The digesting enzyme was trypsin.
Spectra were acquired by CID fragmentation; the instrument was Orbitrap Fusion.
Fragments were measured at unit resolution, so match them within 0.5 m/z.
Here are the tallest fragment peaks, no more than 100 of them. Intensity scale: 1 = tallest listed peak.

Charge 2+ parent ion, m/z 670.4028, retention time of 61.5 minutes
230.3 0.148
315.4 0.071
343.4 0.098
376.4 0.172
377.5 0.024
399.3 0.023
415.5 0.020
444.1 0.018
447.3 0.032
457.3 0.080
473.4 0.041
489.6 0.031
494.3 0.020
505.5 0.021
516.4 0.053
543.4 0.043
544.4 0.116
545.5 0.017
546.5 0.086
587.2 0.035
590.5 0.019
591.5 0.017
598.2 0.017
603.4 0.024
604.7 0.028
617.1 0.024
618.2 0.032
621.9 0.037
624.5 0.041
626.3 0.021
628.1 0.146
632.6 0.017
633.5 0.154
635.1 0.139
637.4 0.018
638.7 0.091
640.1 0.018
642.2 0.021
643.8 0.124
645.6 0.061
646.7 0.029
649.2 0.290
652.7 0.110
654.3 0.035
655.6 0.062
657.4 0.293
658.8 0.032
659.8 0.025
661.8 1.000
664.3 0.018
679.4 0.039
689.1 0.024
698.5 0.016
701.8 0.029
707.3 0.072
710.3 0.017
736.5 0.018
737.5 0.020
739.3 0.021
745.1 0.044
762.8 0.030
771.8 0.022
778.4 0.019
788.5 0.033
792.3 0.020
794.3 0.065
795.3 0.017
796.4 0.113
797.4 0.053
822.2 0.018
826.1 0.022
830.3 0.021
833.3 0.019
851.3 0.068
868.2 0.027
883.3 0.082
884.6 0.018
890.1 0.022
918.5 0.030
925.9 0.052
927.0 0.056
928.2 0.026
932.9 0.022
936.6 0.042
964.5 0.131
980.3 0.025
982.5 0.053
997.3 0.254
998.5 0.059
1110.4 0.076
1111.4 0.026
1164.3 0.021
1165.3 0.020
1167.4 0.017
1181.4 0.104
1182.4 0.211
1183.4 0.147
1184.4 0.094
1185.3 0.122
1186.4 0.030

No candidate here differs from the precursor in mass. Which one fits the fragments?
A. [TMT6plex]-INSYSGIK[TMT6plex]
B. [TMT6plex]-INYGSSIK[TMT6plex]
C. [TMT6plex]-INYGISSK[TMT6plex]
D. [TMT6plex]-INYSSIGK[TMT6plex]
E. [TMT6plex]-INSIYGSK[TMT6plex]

A; [TMT6plex]-INSYSGIK[TMT6plex]. Series b and y, matched ions: 14 for A, 8 for B, 6 for C, 10 for D and 9 for E.

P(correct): 99%
Fragment ions: 315.4 -> a1, 343.4 -> b1, 376.4 -> y1, 377.5 -> y1 iso1, 457.3 -> b2, 489.6 -> y2, 516.4 -> a3, 544.4 -> b3, 545.5 -> b3 iso1, 546.5 -> y3, 633.5 -> y4, 661.8 -> parent-H2O 2+, 796.4 -> y5, 797.4 -> y5 iso1, 883.3 -> y6, 964.5 -> b7